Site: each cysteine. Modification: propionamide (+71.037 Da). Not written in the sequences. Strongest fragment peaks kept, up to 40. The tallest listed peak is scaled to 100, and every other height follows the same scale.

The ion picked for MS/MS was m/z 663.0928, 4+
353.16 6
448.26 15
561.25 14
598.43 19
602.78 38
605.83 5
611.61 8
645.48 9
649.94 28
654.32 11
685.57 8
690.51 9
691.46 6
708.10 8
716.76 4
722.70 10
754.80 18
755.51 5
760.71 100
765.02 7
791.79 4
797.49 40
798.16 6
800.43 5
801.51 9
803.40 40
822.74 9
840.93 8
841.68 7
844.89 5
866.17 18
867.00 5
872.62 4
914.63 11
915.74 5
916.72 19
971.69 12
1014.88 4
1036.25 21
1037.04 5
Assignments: 353.16: b3-H2O; 448.26: y4; 561.25: y5 or b10^2+; 654.32: b17^3+; 690.51: y6; 722.70: y19^3+; 760.71: y20^3+; 765.02: y13^2+; 800.43: b7-H2O; 801.51: b21^3+ or b7-NH3; 803.40: y21^3+; 822.74: y14^2+; 866.17: y15^2+; 914.63: b16-H2O^2+; 916.72: y16^2+; 971.69: b17-H2O^2+; 1036.25: b18-H2O^2+
First choice: EIQNHPVTSDILHVDFNEISLTK
Confidence: 99%
Not ruled out: nothing close
Elemental formula: C117H185N31O39; Theoretical neutral mass: 2648.3446 Da; Mass error: -0.9 ppm; Intensity explained: 56%; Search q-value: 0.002; Order taken from the database: E1-I2, H5-V7, I11-N17, E18-I19, S20-K23

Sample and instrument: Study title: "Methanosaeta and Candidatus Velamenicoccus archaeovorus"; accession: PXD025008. Conditions of this sample: run type: fraction series; organism: Methanosaeta and Candidatus Velamenicoccus archaeovorus (enrichment culture); material: cells; medium: methanogenic medium with limonene as carbon source; extract: 10 000 S pellet (10kS cells); fraction: gel slice 10. The protease used was trypsin. Instrument: LTQ Orbitrap Velos (fragmentation by CID). Fragments were measured at unit resolution, so match them within 0.5 m/z.